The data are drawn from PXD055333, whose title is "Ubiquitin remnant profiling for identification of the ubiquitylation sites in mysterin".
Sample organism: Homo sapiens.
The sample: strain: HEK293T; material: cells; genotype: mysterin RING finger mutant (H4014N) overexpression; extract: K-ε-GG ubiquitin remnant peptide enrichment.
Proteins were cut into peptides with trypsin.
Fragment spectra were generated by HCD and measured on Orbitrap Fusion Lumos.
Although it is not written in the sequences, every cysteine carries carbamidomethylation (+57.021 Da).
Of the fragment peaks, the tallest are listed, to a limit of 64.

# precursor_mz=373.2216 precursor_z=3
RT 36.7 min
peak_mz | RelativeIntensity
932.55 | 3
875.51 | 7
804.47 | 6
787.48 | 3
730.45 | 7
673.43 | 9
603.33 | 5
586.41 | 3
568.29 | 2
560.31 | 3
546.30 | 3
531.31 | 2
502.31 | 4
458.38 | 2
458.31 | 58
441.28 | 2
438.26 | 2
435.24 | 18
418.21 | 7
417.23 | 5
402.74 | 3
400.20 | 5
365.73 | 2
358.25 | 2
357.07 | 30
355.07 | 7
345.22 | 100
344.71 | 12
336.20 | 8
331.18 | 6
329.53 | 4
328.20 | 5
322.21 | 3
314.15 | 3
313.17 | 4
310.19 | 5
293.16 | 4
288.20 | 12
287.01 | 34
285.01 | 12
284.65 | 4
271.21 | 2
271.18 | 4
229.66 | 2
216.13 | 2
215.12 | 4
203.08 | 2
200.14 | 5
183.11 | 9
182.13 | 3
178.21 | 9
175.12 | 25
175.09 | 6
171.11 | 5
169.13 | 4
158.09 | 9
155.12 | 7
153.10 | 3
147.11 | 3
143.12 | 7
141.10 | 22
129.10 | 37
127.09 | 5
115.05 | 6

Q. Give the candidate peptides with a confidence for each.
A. KAMSK[GG]LGLR, probability 0.99

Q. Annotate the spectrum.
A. 175.12 y1, 288.20 y2, 345.22 y3, 458.31 y4, 229.66 y4++, 787.48 y6, 200.14 b2, 331.18 b3, 418.21 b4, 158.09 y1-NH3, 271.18 y2-NH3, 328.20 y3-NH3, 441.28 y4-NH3, 182.13 b2-H2O, 183.11 b2-NH3, 313.17 b3-H2O, 314.15 b3-NH3, 400.20 b4-H2O, 143.12 internal LG-CO, 171.11 internal LG, 175.09 internal AM-CO, 203.08 internal AM